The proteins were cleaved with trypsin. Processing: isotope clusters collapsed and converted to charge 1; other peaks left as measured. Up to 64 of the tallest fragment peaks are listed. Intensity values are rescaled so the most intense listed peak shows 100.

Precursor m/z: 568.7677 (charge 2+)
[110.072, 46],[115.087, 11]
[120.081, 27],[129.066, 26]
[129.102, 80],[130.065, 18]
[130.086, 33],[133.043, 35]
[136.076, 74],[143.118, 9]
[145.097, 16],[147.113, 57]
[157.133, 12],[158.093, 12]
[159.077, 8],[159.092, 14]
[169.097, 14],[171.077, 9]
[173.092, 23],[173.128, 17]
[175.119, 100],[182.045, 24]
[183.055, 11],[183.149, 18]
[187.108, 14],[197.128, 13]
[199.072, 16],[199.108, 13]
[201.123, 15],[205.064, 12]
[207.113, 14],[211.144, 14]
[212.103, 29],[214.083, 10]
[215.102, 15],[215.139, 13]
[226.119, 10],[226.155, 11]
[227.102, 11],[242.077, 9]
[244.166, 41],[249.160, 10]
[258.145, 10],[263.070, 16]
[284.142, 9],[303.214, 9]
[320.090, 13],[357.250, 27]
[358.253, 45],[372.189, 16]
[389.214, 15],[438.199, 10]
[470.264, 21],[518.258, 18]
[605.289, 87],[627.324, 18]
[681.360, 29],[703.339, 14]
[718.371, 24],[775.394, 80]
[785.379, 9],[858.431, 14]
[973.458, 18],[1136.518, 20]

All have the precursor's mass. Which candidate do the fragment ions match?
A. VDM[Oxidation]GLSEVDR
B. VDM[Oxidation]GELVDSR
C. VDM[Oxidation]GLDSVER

Answer: A
Per candidate, the matched b and y ions number 7 for A, 4 for B and 5 for C.

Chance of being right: 99%
Ion assignments: 175.119 y1, 389.214 y3, 518.258 y4, 605.289 y5, 718.371 y6, 775.394 y7, 215.102 b2, 158.093 y1-NH3, 372.189 y3-NH3, 858.431 y8-CH4SO, 973.458 y9-CH4SO, 187.108 a2, 1136.518 precursor, 258.145 int GLS, 320.090 int DM[Oxidation]G